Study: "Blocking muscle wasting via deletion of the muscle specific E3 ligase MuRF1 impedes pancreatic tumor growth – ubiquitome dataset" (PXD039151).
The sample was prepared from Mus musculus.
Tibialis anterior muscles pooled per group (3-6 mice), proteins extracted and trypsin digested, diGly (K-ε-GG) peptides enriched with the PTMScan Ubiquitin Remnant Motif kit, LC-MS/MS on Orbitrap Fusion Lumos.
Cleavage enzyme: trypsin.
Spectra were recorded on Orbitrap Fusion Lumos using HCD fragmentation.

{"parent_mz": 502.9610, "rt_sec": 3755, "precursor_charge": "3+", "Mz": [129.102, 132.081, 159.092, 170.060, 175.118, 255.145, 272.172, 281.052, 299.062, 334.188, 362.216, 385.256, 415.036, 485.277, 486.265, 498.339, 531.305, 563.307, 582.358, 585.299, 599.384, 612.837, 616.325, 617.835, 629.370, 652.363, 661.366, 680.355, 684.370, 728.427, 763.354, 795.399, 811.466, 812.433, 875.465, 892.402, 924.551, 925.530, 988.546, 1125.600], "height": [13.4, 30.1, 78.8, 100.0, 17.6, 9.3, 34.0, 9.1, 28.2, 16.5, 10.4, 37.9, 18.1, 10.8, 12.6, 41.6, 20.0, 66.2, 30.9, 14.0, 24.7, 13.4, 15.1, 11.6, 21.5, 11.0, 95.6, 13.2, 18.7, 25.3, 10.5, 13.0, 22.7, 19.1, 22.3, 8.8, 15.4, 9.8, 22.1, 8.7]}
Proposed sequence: LKGSPVIQVTW[Trp->Kynurenin]FK
Confidence: tentative
Measured neutral mass: 1505.861 Da
Assigned peaks: {"y1-H2O": 129.102, "immonium W": 159.092, "b6": 582.358, "y4": 585.299, "y5": 684.370, "y6-NH3": 795.399, "y6": 812.433, "y7": 925.530}